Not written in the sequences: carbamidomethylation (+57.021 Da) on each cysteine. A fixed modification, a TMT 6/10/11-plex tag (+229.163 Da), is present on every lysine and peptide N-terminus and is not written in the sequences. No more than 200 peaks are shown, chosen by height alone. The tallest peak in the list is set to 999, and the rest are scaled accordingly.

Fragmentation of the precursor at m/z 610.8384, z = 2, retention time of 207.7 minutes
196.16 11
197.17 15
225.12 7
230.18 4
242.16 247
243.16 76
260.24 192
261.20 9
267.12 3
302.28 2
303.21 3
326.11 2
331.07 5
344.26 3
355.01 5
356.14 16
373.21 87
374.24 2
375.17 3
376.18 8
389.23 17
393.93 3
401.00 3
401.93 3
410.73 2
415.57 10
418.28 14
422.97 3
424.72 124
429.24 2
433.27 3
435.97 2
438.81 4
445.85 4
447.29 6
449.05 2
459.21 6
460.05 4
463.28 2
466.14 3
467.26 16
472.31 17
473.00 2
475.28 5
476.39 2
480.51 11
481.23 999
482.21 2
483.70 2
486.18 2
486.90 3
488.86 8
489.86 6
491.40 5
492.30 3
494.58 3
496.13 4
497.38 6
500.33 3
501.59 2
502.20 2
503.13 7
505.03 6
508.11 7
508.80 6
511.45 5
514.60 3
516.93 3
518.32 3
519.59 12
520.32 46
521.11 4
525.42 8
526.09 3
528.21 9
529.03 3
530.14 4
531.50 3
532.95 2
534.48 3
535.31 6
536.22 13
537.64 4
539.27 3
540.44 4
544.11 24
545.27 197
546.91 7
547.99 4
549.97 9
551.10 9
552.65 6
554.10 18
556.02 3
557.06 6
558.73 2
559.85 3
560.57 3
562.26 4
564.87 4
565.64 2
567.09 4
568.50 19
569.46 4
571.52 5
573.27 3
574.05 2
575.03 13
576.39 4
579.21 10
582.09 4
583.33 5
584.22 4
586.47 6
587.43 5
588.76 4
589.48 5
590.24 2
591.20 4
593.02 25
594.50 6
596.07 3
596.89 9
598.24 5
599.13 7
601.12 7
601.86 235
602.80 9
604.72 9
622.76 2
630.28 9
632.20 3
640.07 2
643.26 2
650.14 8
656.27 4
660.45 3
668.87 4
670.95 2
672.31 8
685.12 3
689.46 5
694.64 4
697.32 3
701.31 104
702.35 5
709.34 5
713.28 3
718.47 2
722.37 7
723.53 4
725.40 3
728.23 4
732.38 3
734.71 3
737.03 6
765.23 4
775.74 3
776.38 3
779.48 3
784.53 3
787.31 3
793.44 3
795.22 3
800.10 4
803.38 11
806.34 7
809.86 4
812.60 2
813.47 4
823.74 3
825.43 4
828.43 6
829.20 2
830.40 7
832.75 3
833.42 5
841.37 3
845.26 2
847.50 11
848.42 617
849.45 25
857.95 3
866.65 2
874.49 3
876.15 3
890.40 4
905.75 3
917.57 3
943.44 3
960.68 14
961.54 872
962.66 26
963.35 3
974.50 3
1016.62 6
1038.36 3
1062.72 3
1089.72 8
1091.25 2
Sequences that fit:
  TSPDAFIQL (0.99)
Molecular formula: C53[13C]4H90N11[15N]O17
Intensity explained: 51%
Backbone bonds with an ion: 3 of 8
Protein match: Carnitine O-palmitoyltransferase 1, liver isoform (Cpt1a, P32198)
Position in protein: 564-572
Species: Rattus norvegicus
Specificity: one end was not made by the enzyme
Residues the ladder does not order: T1-A5, Q8-L9
Assignments: b7 = 961.54 | b6 = 848.42 | y2-H2O = 242.16 | precursor-H2O^2+ = 601.86 | y2 = 260.24 | b5 = 701.31 | y3 = 373.21 | y4 = 520.32 | b7 13C = 962.66 | b6 13C = 849.45 | b5 13C = 702.35 | y3 13C = 374.24

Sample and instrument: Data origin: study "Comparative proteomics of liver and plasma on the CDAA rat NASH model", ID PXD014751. The sample was prepared from Rattus norvegicus. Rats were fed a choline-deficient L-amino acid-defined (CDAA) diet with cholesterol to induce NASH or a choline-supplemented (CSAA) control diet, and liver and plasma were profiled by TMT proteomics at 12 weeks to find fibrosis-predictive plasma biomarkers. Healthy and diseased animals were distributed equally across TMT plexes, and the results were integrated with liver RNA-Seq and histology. Sample details: strain: Han Wistar (RjHan:WI); time: 12 weeks on diet; diet: CDAA and CSAA animals mixed in one TMT plex. enzyme=trypsin. Fragment spectra were generated by CID and measured on Orbitrap Fusion Lumos. Fragment masses are of low resolution, good to about 0.5 m/z.